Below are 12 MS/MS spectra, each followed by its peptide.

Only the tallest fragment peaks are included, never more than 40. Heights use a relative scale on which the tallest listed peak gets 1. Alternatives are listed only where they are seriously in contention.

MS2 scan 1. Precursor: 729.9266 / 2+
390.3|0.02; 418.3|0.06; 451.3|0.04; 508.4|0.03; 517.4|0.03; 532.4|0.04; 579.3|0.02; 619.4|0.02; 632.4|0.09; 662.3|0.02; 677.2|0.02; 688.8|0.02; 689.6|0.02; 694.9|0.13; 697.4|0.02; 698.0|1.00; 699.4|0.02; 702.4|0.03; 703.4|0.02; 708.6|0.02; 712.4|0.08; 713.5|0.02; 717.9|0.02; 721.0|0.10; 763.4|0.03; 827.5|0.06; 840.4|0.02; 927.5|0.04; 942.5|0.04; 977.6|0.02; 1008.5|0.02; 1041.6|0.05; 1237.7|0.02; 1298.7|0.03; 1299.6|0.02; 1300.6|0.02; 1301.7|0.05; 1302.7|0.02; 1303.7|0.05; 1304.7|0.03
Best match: (tmtpro)-LVDTM(ox)AGK(tmtpro) (prob. 0.99)
Chemical formula: C51[13C]14H113N11[15N]4O19S
Monoisotopic mass: 1457.8409 Da
Precursor error: -1.5 ppm
Protein: Mediator of RNA polymerase II transcription subunit 23 (MED23, Q9ULK4)
Precursor neutral mass: 1457.839 Da
Peak identities: 451.3: y_1+, 508.4: y_2+, 579.3: y_3+, 827.5: y_5+, 942.5: y_6+, 1041.6: y_7+, 418.3: b_1+, 517.4: b_2+, 632.4: b_3+, 1008.5: b_7+, 390.3: a_1+, 721.0: prec-H2O++

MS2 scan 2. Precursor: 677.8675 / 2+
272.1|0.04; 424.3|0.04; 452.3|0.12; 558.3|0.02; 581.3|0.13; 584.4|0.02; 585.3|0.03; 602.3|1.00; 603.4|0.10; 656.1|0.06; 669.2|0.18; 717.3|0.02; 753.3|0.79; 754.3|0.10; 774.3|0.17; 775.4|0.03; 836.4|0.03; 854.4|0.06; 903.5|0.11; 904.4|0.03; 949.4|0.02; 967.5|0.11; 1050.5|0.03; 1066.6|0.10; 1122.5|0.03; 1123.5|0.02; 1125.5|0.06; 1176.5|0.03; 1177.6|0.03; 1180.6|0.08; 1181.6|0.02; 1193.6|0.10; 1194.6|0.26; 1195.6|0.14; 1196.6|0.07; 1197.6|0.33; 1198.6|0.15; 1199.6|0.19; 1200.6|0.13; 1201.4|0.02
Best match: (tmtpro)-FEGDTLVNR (prob. 0.99)
Chemical formula: C53[13C]7H96N14[15N]2O19
Monoisotopic mass: 1353.7213 Da
Precursor error: -0.6 ppm
Protein: Green fluorescent protein (GFP, P42212)
Precursor neutral mass: 1353.720 Da
Peak identities: 602.3: y_5+, 717.3: y_6+, 774.3: y_7+, 903.5: y_8+, 452.3: b_1+, 581.3: b_2+, 753.3: b_4+, 854.4: b_5+, 967.5: b_6+, 1066.6: b_7+, 1180.6: b_8+, 272.1: y_2-NH3+, 584.4: y_5-H2O+, 585.3: y_5-NH3+, 836.4: b_5-H2O+, 949.4: b_6-H2O+, 424.3: a_1+, 603.4: y_5+ M+1, 754.3: b_4+ M+1, 775.4: y_7+ M+1, 904.4: y_8+ M+1, 1181.6: b_8+ M+1

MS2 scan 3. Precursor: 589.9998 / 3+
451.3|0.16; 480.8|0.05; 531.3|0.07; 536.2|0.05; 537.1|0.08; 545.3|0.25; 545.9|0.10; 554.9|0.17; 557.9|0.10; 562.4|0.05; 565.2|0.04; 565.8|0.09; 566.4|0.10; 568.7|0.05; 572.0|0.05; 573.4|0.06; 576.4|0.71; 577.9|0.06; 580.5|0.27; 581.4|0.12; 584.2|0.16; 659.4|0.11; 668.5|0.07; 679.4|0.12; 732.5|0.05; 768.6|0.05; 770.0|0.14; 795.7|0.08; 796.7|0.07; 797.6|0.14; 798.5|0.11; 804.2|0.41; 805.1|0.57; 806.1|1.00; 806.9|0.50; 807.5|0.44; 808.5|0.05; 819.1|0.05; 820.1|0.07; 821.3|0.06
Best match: (tmtpro)-REGAQNEVEK(tmtpro) (prob. 0.90)
Chemical formula: C62[13C]14H128N18[15N]4O25
Monoisotopic mass: 1766.9772 Da
Precursor error: +0.2 ppm
Protein: ATPase family gene 2 protein homolog A (AFG2A, Q8NB90)
Precursor neutral mass: 1766.978 Da
Peak identities: 451.3: y_1+, 580.5: y_2+, 679.4: y_3+, 480.8: b_6++, 545.3: b_7++, 659.4: b_9++, 573.4: b_2-NH3+, 584.2: prec-H2O+++, 581.4: y_2+ M+1

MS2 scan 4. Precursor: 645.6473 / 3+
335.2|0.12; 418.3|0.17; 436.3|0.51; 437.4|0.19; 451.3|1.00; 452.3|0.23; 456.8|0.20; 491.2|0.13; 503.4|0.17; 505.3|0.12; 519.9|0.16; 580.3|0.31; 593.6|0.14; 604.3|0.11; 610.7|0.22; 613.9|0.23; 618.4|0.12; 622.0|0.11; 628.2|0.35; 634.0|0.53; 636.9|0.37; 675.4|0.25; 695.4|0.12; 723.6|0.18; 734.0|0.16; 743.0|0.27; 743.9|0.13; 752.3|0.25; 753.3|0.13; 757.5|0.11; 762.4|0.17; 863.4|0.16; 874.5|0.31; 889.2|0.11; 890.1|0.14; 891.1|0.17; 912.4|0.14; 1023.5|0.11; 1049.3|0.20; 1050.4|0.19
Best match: (tmtpro)-MPAASTC(cam)C(cam)GDEK(tmtpro) (prob. 0.99)
Chemical formula: C66[13C]14H133N17[15N]4O27S3
Monoisotopic mass: 1933.9193 Da
Precursor error: +0.4 ppm
Protein: Protein transport protein Sec16A (SEC16A, O15027)
Precursor neutral mass: 1933.920 Da
Peak identities: 451.3: y_1+, 580.3: y_2+, 695.4: y_3+, 752.3: y_4+, 912.4: y_5+, 456.8: y_5++, 436.3: b_1+, 604.3: b_3+, 675.4: b_4+, 762.4: b_5+, 863.4: b_6+, 1023.5: b_7+, 743.0: b_11++, 503.4: b_7-H2O++, 505.3: a_2+, 437.4: b_1+ M+1, 452.3: y_1+ M+1, 753.3: y_4+ M+1

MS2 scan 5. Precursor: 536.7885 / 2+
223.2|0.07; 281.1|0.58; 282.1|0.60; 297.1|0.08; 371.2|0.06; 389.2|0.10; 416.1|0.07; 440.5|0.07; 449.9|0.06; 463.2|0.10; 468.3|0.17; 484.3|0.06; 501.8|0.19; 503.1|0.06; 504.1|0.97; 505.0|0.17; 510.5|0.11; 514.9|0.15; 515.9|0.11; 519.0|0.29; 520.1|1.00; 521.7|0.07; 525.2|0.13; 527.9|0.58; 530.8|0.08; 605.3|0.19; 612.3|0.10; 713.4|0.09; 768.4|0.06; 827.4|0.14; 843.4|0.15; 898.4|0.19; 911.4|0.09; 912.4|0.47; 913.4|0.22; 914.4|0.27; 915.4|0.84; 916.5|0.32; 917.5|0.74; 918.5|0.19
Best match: (tmtpro)-YGSTNAR (prob. 0.90)
Chemical formula: C39[13C]7H74N12[15N]2O15
Monoisotopic mass: 1071.5634 Da
Precursor error: -0.9 ppm
Protein: Dual E2 ubiquitin-conjugating enzyme/E3 ubiquitin-protein ligase BIRC6 (BIRC6, Q9NR09)
Precursor neutral mass: 1071.562 Da
Peak identities: 605.3: y_6+, 468.3: b_1+, 525.2: b_2+, 612.3: b_3+, 713.4: b_4+, 827.4: b_5+, 898.4: b_6+, 440.5: a_1+, 527.9: prec-H2O++

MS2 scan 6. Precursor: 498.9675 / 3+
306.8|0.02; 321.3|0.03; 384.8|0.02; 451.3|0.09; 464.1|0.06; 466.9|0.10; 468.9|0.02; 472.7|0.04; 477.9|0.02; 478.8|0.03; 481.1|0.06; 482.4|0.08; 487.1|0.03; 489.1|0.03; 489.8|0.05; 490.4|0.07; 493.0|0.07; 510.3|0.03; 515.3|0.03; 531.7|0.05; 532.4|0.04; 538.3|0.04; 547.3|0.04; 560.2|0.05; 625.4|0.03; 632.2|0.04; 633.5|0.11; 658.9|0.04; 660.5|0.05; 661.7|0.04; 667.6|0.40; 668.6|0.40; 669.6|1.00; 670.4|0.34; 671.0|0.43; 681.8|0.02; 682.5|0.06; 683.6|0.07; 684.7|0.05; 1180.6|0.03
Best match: (tmtpro)-ARPPSGSSK(tmtpro) (prob. 0.90)
Chemical formula: C52[13C]14H113N15[15N]4O19
Monoisotopic mass: 1493.8811 Da
Precursor error: -0.3 ppm
Protein: Zinc finger CCCH-type antiviral protein 1 (ZC3HAV1, Q7Z2W4)
Precursor neutral mass: 1493.881 Da
Peak identities: 451.3: y_1+, 538.3: y_2+, 625.4: y_3+, 682.5: y_4+, 482.4: y_7++, 532.4: b_2+, 515.3: b_2-NH3+

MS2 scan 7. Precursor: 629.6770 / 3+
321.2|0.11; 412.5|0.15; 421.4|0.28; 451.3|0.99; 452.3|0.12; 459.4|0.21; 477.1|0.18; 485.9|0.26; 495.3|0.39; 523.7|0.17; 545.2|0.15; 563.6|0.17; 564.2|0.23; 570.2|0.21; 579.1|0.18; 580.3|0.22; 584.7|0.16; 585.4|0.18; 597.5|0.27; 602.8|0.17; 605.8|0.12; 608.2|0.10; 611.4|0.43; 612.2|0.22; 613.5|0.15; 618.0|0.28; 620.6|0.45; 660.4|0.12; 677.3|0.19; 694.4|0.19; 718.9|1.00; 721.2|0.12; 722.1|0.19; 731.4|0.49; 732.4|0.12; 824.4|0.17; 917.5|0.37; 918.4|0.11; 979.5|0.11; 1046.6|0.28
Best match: (tmtpro)-ILEAWEM(ox)NEK(tmtpro) (prob. 0.99)
Chemical formula: C72[13C]14H137N15[15N]4O25S
Monoisotopic mass: 1886.0105 Da
Precursor error: -0.7 ppm
Protein: Serine/threonine-protein phosphatase 6 regulatory subunit 3 (PPP6R3, Q5H9R7)
Precursor neutral mass: 1886.009 Da
Peak identities: 451.3: y_1+, 580.3: y_2+, 694.4: y_3+, 421.4: y_4++, 485.9: y_5++, 579.1: y_6++, 660.4: b_3+, 731.4: b_4+, 917.5: b_5+, 459.4: b_5++, 1046.6: b_6+, 523.7: b_6++, 597.5: b_7++, 718.9: b_9++, 824.4: y_4-NH3+, 452.3: y_1+ M+1, 732.4: b_4+ M+1, 918.4: b_5+ M+1

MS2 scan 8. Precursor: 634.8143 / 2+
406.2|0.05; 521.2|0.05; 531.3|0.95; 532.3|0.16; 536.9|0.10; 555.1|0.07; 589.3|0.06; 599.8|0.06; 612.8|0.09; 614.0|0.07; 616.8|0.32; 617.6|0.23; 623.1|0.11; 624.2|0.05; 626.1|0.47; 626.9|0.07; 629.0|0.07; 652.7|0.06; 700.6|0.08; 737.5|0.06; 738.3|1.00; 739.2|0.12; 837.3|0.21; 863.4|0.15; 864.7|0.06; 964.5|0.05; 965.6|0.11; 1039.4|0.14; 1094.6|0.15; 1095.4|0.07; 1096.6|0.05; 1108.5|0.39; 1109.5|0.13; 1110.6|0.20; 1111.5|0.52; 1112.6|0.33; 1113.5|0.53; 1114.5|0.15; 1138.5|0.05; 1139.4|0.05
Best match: (tmtpro)-TGC(cam)DVQER (prob. 0.99)
Chemical formula: C44[13C]7H86N14[15N]2O19S
Monoisotopic mass: 1267.6151 Da
Precursor error: -0.9 ppm
Protein: ATPase family gene 2 protein homolog B (AFG2B, Q9BVQ7)
Precursor neutral mass: 1267.614 Da
Peak identities: 531.3: y_4+, 863.4: y_7+, 406.2: b_1+, 623.1: b_3+, 738.3: b_4+, 837.3: b_5+, 965.6: b_6+, 1094.6: b_7+, 626.1: prec-H2O++, 532.3: y_4+ M+1, 624.2: b_3+ M+1, 739.2: b_4+ M+1, 1095.4: b_7+ M+1

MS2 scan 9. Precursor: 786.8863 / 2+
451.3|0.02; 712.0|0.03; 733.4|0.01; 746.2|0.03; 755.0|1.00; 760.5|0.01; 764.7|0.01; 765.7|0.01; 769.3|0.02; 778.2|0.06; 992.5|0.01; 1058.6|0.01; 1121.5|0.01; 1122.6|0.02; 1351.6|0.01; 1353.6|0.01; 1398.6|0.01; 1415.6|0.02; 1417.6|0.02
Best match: (tmtpro)-M(ox)ENNLAEFER (prob. 0.90)
Chemical formula: C60[13C]7H106N16[15N]2O23S
Monoisotopic mass: 1571.7574 Da
Precursor error: +0.4 ppm
Protein: HAUS augmin-like complex subunit 8 (HAUS8, Q9BT25)
Precursor neutral mass: 1571.758 Da
Peak identities: 451.3: y_3+, 1122.6: b_7+, 778.2: prec-H2O++

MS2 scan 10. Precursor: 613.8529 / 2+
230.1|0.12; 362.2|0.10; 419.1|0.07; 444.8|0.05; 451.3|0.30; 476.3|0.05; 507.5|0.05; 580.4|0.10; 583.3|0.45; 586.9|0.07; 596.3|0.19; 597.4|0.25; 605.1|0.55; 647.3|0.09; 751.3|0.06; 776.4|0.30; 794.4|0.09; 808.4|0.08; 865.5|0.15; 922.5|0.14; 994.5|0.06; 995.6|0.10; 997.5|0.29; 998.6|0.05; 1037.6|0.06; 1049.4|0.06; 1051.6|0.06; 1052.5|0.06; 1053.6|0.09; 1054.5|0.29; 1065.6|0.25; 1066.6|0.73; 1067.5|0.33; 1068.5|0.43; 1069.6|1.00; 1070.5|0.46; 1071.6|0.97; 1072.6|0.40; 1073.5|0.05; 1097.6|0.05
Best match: (tmtpro)-GGGGNEK(tmtpro) (prob. 0.99)
Chemical formula: C39[13C]14H89N11[15N]4O17
Monoisotopic mass: 1225.6912 Da
Precursor error: +0.0 ppm
Protein: Probable ATP-dependent RNA helicase DDX46 (DDX46, Q7L014)
Precursor neutral mass: 1225.691 Da
Peak identities: 451.3: y_1+, 580.4: y_2+, 751.3: y_4+, 808.4: y_5+, 865.5: y_6+, 362.2: b_1+, 419.1: b_2+, 476.3: b_3+, 647.3: b_5+, 776.4: b_6+, 605.1: prec-H2O++

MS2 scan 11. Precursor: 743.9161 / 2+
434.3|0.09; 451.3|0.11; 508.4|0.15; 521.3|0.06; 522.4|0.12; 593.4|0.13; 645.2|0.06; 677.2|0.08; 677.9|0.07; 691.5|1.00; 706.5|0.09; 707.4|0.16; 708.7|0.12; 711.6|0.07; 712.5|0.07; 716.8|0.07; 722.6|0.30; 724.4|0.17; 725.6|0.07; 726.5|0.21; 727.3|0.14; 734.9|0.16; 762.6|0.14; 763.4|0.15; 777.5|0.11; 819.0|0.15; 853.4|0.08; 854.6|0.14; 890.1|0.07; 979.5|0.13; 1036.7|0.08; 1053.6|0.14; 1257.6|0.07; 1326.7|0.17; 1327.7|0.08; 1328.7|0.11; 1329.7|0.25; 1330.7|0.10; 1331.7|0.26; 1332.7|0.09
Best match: (tmtpro)-ESLESEGK(tmtpro) (prob. 0.99)
Chemical formula: C51[13C]14H109N11[15N]4O23
Monoisotopic mass: 1485.8172 Da
Precursor error: +0.3 ppm
Protein: Arginyl-tRNA--protein transferase 1 (ATE1, O95260)
Precursor neutral mass: 1485.818 Da
Peak identities: 451.3: y_1+, 508.4: y_2+, 724.4: y_4+, 853.4: y_5+, 1053.6: y_7+, 434.3: b_1+, 521.3: b_2+, 763.4: b_4+, 979.5: b_6+, 706.5: y_4-H2O+, 707.4: y_4-NH3+, 734.9: prec-H2O++

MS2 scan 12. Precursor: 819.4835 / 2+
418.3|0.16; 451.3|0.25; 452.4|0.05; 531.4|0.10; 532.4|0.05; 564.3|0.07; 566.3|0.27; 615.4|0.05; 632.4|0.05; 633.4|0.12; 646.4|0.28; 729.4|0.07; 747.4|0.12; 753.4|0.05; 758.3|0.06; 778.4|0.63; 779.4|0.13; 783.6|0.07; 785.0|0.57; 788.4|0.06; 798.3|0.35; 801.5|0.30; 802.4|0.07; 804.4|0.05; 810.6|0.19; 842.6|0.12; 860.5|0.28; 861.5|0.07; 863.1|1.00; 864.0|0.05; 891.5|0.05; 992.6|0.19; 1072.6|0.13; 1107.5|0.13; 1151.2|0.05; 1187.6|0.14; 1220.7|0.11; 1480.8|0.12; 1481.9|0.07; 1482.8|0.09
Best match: (tmtpro)-LIDTIPDDK(tmtpro) (prob. 0.99)
Chemical formula: C61[13C]14H126N12[15N]4O23
Monoisotopic mass: 1636.9533 Da
Precursor error: -0.5 ppm
Protein: RecQ-like DNA helicase BLM (BLM, P54132)
Precursor neutral mass: 1636.952 Da
Peak identities: 451.3: y_1+, 566.3: y_2+, 778.4: y_4+, 891.5: y_5+, 992.6: y_6+, 1107.5: y_7+, 1220.7: y_8+, 418.3: b_1+, 531.4: b_2+, 646.4: b_3+, 747.4: b_4+, 860.5: b_5+, 1072.6: b_7+, 1187.6: b_8+, 729.4: b_4-H2O+, 842.6: b_5-H2O+, 810.6: prec-H2O++, 452.4: y_1+ M+1, 779.4: y_4+ M+1, 861.5: b_5+ M+1

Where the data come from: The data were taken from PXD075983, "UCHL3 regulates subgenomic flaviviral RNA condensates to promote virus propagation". The sample was prepared from Homo sapiens. Biotin-labelled proteins captured on streptavidin magnetic beads, eluted by boiling, digested, TMT labelled, peptides fractionated; LC-MS/MS on Q Exactive Orbitrap. Recorded for this sample: strain: HEK293; material: streptavidin pulldown of cell lysate; extract: biotinylated proteins (BASU proximity labelling, streptavidin enrichment); mixed conditions: ZIKV sfRNA-BoxB or control RNA motif, Zika virus or mock infection. The protease used was trypsin. Setup: Q Exactive HF, CID. Low-resolution MS/MS; allow 0.5 m/z on fragment masses.